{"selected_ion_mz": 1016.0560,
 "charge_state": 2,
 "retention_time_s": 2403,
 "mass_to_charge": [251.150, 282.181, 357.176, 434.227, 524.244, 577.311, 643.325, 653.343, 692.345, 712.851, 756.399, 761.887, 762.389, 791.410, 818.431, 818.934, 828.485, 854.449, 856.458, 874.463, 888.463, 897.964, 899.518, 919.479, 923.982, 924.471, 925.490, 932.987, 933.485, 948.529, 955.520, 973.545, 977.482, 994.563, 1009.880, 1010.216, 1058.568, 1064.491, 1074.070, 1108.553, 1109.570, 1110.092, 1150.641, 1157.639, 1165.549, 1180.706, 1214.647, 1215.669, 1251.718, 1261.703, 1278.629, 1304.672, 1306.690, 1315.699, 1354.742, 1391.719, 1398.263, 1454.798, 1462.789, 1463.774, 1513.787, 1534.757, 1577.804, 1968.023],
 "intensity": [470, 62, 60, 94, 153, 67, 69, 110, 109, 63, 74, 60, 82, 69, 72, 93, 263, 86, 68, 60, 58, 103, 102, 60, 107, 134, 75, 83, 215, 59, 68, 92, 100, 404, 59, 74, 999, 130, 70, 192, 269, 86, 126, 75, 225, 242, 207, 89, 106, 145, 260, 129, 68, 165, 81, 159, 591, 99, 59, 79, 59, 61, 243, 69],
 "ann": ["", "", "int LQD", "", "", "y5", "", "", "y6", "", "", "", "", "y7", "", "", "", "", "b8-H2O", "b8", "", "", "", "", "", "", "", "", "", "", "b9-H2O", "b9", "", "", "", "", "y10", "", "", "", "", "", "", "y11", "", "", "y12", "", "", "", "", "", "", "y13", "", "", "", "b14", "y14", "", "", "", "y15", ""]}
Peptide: VLLQDFTGVPAVVDLAAM(ox)R
Posterior probability: 0.90
PTMs: oxidation on M18
Molecular formula: C91H151N23O27S
Monoisotopic mass: 2030.0870 Da
Intensity explained: 27%
Bond coverage: 9 of 18
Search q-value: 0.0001
Measured neutral mass: 2030.097 Da
Order taken from the database: V1-Q4, P10-V12, L15-R19

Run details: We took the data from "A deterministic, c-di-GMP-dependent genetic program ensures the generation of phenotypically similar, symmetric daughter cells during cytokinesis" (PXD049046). The sample originates from Myxococcus xanthus. The sample: material: cells; treatment: biotin 100 µM and cephalexin 35 µg/ml; time: 4 h; medium: 1% CTT liquid medium; extract: streptavidin enrichment of biotinylated proteins, on-bead tryptic digest. The peptides come from proteins digested with trypsin. The fragmentation method was HCD, and the measurements were made on Orbitrap Exploris 480.